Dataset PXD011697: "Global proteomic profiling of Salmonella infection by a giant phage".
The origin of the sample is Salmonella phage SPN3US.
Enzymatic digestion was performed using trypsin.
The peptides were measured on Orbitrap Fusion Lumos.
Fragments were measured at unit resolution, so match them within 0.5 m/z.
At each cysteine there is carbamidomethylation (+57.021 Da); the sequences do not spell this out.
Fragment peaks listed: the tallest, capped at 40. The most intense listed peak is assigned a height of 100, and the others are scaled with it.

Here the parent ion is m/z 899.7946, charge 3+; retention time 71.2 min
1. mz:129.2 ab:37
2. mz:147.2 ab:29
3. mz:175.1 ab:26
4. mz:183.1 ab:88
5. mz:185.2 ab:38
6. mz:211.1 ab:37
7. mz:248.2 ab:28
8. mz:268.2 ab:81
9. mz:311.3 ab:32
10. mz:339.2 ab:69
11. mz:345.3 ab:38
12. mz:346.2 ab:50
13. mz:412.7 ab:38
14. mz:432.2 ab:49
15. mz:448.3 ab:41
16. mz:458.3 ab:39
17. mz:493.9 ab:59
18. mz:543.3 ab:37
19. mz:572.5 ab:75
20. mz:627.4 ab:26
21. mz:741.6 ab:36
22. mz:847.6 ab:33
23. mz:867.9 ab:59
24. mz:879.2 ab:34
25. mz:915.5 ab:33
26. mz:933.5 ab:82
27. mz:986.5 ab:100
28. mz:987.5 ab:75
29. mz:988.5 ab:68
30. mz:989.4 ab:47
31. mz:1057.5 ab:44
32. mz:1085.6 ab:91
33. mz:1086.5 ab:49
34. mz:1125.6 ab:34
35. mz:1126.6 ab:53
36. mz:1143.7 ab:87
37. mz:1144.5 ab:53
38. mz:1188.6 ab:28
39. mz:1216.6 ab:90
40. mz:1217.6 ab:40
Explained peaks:
* 147.2 = y1 +K
* 248.2 = y2 +T
* 933.5 = y9
* 1143.7 = y11 +PI
* 572.5 = y11(2+)
* 741.6 = y15(2+)
* 627.4 = b5
* 915.5 = b8 +GCA
* 458.3 = b8(2+)
* 986.5 = b9 +A
* 493.9 = b9(2+)
* 543.3 = b10(2+) +V
* 1216.6 = b11 +M
* 1188.6 = a11
* 129.2 = a1 or y1-H2O
* 1085.6 = b10 or y22(2+)
* 987.5 = b9 M+1
* 1144.5 = y11 M+1
* 1217.6 = b11 M+1
Peptide call: RLEEVGCAAVMPLGAPIGSNQGLETK (prob. 90%)
PTMs: only the fixed ones | Elemental formula: C114H193N33O38S2 | Explained intensity: 51% | Cleavages seen: 9 of 25 | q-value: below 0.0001 | Order not shown by the fragments: R1-V5, G6-A8, P12-A15, P16-I17, G18-E24